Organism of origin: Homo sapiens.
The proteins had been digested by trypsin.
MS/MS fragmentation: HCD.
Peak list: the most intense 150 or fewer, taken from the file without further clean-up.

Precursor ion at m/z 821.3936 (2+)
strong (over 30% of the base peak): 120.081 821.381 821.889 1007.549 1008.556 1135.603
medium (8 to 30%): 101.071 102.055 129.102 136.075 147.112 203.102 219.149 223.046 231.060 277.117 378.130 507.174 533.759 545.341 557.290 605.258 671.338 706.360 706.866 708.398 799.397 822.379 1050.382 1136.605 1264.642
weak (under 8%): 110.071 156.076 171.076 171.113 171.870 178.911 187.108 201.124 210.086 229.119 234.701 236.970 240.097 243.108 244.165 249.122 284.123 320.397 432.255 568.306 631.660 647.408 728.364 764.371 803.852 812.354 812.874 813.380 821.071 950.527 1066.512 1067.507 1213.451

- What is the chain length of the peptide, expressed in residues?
  Number of residues: 13.

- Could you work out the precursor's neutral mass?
  Neutral mass: 1640.773 Da; formula: (m/z − 1.00728) × 2.

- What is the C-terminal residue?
  K, lysine.

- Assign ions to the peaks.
  120.08 -> F immonium | 1007.55 -> y8 | 1008.56 -> y8 M+1 | 1135.60 -> y9 | 378.13 -> b3 | 129.10 -> y1-H2O | 706.36 -> y11++ | 708.40 -> y5 | 1136.61 -> y9 M+1 | 507.17 -> b4 | 545.34 -> y4 | 136.08 -> Y immonium | 231.06 -> b2 | 1264.64 -> y10 | 277.12 -> int FE | 706.87 -> y11++ M+1 | 147.11 -> y1 | 102.06 -> E immonium | 101.07 -> Q immonium | 432.26 -> y3 | 812.87 -> p-NH3++ | 568.31 -> y9++ | 249.12 -> int FE-CO | 950.53 -> y7 | 813.38 -> p-NH3++ M+1

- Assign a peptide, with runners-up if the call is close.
  1) N(deam)DFEQGELYLREK	99%

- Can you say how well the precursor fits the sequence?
  From the calculated m/z, 821.3914, an error of +2.7 ppm follows.

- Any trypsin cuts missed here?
  1 left uncut: after R11.